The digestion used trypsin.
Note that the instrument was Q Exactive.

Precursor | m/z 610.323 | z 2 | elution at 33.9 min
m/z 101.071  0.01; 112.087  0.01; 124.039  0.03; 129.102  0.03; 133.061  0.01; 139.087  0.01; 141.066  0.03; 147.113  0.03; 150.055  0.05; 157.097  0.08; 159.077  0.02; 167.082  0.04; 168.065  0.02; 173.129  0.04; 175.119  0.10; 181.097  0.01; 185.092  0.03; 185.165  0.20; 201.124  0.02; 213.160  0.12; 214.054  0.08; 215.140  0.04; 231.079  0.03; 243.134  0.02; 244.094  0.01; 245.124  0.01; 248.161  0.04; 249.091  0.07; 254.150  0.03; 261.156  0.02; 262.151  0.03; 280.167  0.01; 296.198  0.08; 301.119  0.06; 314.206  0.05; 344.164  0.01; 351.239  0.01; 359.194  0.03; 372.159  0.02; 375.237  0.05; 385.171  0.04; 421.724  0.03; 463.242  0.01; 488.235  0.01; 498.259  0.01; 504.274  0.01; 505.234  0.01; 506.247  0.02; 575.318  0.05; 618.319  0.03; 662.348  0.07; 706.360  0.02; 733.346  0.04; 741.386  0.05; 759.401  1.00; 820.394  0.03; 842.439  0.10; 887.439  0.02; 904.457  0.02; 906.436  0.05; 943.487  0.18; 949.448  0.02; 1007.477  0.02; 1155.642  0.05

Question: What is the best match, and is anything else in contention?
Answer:
1. VLTM(ox)PSAELSR	99%

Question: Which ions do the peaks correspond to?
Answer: {"112.087": "imm(R-NH3)", "141.066": "internal SA-H2O", "157.097": "internal PS-CO", "159.077": "internal SA", "167.082": "internal PS-H2O", "173.129": "internal LS-CO", "175.119": "y1", "185.092": "internal PS", "185.165": "a2", "201.124": "internal LS", "213.160": "b2", "215.140": "internal LT", "231.079": "internal TM(ox)-H2O", "243.134": "internal EL", "245.124": "y2-NH3", "249.091": "internal TM(ox)", "262.151": "y2", "296.198": "b3-H2O", "314.206": "b3", "375.237": "y3", "385.171": "internal PSAE", "498.259": "internal PSAEL", "504.274": "y4", "575.318": "y5", "662.348": "y6", "741.386": "y7-H2O", "759.401": "y7", "842.439": "y8-CH4SO", "906.436": "y8", "943.487": "y9-CH4SO", "1007.477": "y9"}

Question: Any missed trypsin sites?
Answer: No.